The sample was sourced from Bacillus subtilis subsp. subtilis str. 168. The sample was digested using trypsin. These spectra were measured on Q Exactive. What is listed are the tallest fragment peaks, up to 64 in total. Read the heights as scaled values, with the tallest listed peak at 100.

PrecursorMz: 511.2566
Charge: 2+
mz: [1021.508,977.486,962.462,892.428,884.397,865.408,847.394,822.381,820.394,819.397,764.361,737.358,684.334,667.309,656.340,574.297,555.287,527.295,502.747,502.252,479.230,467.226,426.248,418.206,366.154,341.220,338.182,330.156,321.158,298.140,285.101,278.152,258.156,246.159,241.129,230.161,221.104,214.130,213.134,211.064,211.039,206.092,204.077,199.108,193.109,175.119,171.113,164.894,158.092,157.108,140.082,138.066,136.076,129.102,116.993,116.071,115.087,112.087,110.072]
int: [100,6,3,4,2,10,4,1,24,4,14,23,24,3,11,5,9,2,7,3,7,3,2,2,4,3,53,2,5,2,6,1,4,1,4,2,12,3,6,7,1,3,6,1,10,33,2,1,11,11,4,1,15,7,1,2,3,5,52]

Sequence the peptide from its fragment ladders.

Precursor: m/z 511.2566; charge: 2+; neutral mass: 1020.499 Da.

The y-ion series, read from the C-terminus, with a start of 19.018 (water plus a proton):
y1 175.119: +156.101 = R
y2 338.182: +163.063 = Y
y3 467.226: +129.044 = E
y5 667.309: +200.083 = tentatively A + E, order unknown
y6 764.361: +97.052 = P
y7 865.408: +101.047 = T
Remainder from the last y ion to MH+: 156.10 = R

b ions in order from the N-terminus, measured from a proton (1.007):
b2 258.156: +257.149 = tentatively E + K, or R + T, order unknown
b4 426.248: +168.092 = tentatively A + P, order unknown
b5 555.287: +129.039 = E
b6 684.334: +129.047 = E
b7 847.394: +163.060 = Y
Remainder from the last b ion to MH+ minus water: 156.10 = R

From b 426.248, y 667.309 and the neutral mass: 71.04 = A

The peptide RTPAEEYR is the match, with a theoretical mass of 1020.499 Da.

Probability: 99%
Fragment ions: 112.087 Imm-R-NH3 | 136.076 Imm-Y | 157.108 y1-H2O | 158.092 y1-NH3 | 175.119 y1 | 230.161 a2 | 241.129 b2-NH3 | 258.156 b2 | 278.152 b5(2+) | 298.140 internal PAE | 321.158 y2-NH3 | 338.182 y2 | 426.248 b4 | 467.226 y3 | 502.252 prec-H2O(2+) | 502.747 prec-NH3(2+) | 527.295 a5 | 555.287 b5 | 656.340 a6 | 667.309 y5 | 684.334 b6 | 764.361 y6 | 819.397 a7 | 847.394 b7 | 865.408 y7 | 1021.508 prec